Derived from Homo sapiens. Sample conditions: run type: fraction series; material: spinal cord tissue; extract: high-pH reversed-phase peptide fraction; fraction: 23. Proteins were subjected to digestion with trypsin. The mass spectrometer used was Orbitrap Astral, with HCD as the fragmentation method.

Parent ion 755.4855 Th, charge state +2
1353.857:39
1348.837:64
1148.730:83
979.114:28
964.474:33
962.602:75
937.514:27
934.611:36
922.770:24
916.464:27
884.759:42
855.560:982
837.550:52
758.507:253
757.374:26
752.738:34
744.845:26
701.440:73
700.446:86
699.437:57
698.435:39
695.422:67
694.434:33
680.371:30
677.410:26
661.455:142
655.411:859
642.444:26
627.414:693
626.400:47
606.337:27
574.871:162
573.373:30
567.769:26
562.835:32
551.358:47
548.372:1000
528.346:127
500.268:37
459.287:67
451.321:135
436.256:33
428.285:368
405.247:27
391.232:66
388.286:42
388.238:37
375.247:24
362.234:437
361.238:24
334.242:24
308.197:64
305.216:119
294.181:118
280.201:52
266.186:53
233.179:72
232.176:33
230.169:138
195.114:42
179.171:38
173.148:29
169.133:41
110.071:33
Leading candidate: (tmtpro)-GPPVPPLPK(tmtpro)
Certainty: secure, 99%
Chemical formula: C60[13C]14H122N12[15N]4O16
Calculated monoisotopic mass: 1508.9576 Da
Intensity explained: 77%
Bond coverage: 7 of 8
Protein match: Amphiphysin (AMPH, P49418)
Position in protein: 300-308
Neutral mass: 1508.956 Da
Residues whose order the peaks leave open: P3-V4
Fragment matches:
1353.857:39 ?
1348.837:64 ?
1148.730:83 y8
979.114:28 ?
964.474:33 ?
962.602:75 b7
937.514:27 ?
934.611:36 ?
922.770:24 ?
916.464:27 ?
884.759:42 ?
855.560:982 y5
837.550:52 ?
758.507:253 y4
757.374:26 ?
752.738:34 ?
744.845:26 ?
701.440:73 ?
700.446:86 ?
699.437:57 ?
698.435:39 ?
695.422:67 ?
694.434:33 ?
680.371:30 ?
677.410:26 ?
661.455:142 y3
655.411:859 b4
642.444:26 ?
627.414:693 a4
626.400:47 ?
606.337:27 ?
574.871:162 y8++
573.373:30 ?
567.769:26 ?
562.835:32 ?
551.358:47 ?
548.372:1000 y2
528.346:127 a3
500.268:37 ?
459.287:67 b2
451.321:135 y1
436.256:33 ?
428.285:368 y5++
405.247:27 int(PPLP)
391.232:66 int(PPVP)
388.286:42 ?
388.238:37 ?
375.247:24 ?
362.234:437 b1
361.238:24 ?
334.242:24 a1
308.197:64 int(PPL)
305.216:119 intact tag
294.181:118 int(PPV)
280.201:52 ?
266.186:53 ?
233.179:72 ?
232.176:33 ?
230.169:138 ?
195.114:42 int(PP)
179.171:38 ?
173.148:29 ?
169.133:41 ?
110.071:33 ?